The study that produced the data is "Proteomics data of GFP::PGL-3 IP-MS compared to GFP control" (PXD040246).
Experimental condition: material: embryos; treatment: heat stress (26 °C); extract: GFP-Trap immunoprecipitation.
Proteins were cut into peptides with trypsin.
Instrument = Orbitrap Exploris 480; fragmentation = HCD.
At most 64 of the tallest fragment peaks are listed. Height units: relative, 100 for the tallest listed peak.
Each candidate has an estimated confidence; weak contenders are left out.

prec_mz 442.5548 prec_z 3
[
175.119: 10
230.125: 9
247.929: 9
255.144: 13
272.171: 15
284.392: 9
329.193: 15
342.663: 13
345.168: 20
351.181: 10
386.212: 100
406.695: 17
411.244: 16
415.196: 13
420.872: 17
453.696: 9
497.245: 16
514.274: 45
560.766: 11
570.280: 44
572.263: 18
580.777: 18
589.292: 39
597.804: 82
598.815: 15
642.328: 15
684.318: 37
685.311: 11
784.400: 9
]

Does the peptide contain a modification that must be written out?
Nope.

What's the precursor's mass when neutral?
Multiplying (m/z − 1.00728) by 3 gives a neutral mass of 1324.643 Da.

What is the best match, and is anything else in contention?
MGRPQNQQGGPR
Confidence: 0.99

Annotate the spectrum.
175.119 (y1 +R); 272.171 (y2 +P); 329.193 (y3 +G); 386.212 (y4 +G); 514.274 (y5 +Q); 642.328 (y6 +Q); 597.804 (y11 2+); 345.168 (b3 +MGR); 570.280 (b5 +PQ); 684.318 (b6 +N); 342.663 (b6 2+); 406.695 (b7 2+ +Q); 255.144 (y2-NH3); 497.245 (y5-NH3); 589.292 (y11-NH3 2+)

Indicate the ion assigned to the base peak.
The ion y4 accounts for m/z 386.212: the last 4 residues (GGPR), charge 1+.

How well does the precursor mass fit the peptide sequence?
The theoretical m/z is 442.5546, which gives an error of +0.5 ppm.